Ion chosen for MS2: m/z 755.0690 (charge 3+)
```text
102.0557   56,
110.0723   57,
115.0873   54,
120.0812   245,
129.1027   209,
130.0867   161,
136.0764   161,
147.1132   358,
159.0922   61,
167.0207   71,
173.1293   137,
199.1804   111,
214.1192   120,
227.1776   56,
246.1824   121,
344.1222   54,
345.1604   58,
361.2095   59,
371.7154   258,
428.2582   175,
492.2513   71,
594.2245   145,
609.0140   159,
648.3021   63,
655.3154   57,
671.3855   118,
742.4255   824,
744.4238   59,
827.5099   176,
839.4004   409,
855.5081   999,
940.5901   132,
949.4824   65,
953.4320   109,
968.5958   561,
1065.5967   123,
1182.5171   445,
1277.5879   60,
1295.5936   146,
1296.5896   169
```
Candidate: TVRTAAAAIILN(+0.98)NNPSYMDVK, 55%; TVRTAAAAIILNN(+0.98)NPSYMDVK, 35%; TVRTAAAAIILNNN(+0.98)PSYMDVK, 10%
Organism: Homo sapiens
Marked peaks for the first candidate: 855.5081: b9, 742.4255: b8, 968.5958: b10, 1182.5171: y10, 839.4004: y7, 147.1132: y1, 371.7154: b8^2+, 129.1027: y1-H2O, 827.5099: a9, 428.2582: b9^2+, 1296.5896: y11 M+1, 130.0867: y1-NH3, 136.0764: Imm-Y, 1295.5936: y11, 594.2245: internal PSYMD, 173.1293: a2, 246.1824: y2, 214.1192: internal AAA, 671.3855: b7, 199.1804: internal II-CO, 492.2513: y4, 648.3021: y11^2+, 1277.5879: y11-H2O, 361.2095: y3, 655.3154: y5, 227.1776: internal II, 344.1222: internal N(+0.98)NN

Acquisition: Species of origin: Homo sapiens. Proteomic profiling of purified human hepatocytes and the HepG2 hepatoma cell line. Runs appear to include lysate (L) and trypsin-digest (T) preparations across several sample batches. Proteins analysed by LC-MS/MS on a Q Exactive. Recorded for this sample: method: Q Exactive, LC-MS/MS. Digest: trypsin. Fragmentation by HCD.